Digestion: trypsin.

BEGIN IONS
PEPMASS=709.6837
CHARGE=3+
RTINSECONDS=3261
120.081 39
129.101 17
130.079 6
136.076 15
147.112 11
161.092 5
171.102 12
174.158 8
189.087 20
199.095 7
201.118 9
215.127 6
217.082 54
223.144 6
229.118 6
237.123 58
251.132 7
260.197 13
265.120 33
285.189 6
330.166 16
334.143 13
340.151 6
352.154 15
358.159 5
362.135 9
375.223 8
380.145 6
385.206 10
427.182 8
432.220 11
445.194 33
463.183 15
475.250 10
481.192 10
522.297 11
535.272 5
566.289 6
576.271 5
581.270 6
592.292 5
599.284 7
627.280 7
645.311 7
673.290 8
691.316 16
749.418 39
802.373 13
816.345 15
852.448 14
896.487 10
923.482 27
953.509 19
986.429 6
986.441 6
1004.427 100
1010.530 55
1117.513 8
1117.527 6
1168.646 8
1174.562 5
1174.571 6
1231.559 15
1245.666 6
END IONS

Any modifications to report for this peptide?
The answer is no.

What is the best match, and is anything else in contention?
STSRPGTDSDIGGFGGLFDLK - secure

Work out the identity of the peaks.
120.081 (imm. F); 129.101 (y1-H2O); 147.112 (y1); 161.092 (a2); 189.087 (b2); 217.082 (int. TD); 229.118 (int. DI); 260.197 (y2); 375.223 (y3); 432.220 (b4); 522.297 (y4); 749.418 (y7); 802.373 (b8); 896.487 (y8); 953.509 (y9); 1004.427 (b10); 1010.530 (y10); 1117.513 (b11); 1231.559 (b13)